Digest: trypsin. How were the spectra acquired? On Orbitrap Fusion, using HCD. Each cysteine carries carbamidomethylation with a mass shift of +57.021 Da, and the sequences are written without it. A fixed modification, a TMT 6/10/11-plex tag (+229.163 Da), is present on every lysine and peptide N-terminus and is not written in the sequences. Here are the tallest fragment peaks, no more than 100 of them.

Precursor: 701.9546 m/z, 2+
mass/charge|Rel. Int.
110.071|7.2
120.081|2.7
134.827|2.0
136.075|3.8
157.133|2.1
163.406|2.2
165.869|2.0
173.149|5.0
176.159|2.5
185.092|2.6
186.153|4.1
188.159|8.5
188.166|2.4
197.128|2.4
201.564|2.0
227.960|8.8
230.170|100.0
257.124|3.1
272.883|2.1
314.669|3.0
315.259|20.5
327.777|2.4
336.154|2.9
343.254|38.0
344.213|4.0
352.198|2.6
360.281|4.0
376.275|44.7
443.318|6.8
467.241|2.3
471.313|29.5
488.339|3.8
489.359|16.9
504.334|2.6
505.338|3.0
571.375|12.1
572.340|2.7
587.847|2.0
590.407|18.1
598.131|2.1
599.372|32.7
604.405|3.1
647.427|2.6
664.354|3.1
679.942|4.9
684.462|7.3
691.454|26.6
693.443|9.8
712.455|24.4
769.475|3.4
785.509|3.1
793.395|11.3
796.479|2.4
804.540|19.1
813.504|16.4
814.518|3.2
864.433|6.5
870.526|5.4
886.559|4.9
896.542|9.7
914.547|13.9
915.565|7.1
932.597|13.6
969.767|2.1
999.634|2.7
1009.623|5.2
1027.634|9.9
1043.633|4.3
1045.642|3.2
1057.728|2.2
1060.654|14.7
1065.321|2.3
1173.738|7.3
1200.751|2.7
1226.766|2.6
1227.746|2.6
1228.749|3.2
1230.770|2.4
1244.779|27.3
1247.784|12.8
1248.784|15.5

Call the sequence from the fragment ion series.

The uncharged mass of the precursor at m/z 701.9546 (2+) is 1401.895 Da.

y series read C-terminus first; origin at water plus a proton (19.018):
y1 376.275: +357.257 = K(+229.16)
y2 489.359: +113.084 = L/I
y3 590.407: +101.048 = T
y4 691.454: +101.047 = T
y5 804.540: +113.086 = L/I
y6 932.597: +128.057 = Q
y7 1060.654: +128.057 = Q
Step from the last y ion to MH+: 342.25 = L/I with the terminal +229.16

The b ions, taken from the N-terminus, build up from a proton (1.007):
b1 343.254: +342.247 = L/I with the terminal +229.16
b2 471.313: +128.059 = Q
b3 599.372: +128.059 = Q
b4 712.455: +113.083 = L/I
b5 813.504: +101.049 = T
b6 914.547: +101.043 = T
b7 1027.634: +113.087 = L/I
Last b -> MH+ - H2O (whole peptide): 357.26 = K(+229.16)

Assigned peptide LQQLTTIK, theoretical mass 1401.896 Da. Telling L from I takes more than these masses.

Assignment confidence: firm, 99%
Fragment matches:
- 376.275: y1 +K
- 489.359: y2 +I
- 590.407: y3 +T
- 691.454: y4 +T
- 804.540: y5 +L
- 932.597: y6 +Q
- 1060.654: y7 +Q
- 343.254: b1 +L
- 471.313: b2 +Q
- 599.372: b3 +Q
- 712.455: b4 +L
- 813.504: b5 +T
- 914.547: b6 +T
- 1027.634: b7 +I
- 915.565: y6-NH3
- 1043.633: y7-NH3
- 796.479: b5-NH3
- 896.542: b6-H2O
- 1009.623: b7-H2O
- 315.259: a1
- 443.318: a2
- 571.375: a3
- 684.462: a4
- 785.509: a5
- 886.559: a6
- 999.634: a7
- 693.443: parent-NH3²⁺
- 257.124: QQ internal
- 230.170: intact tag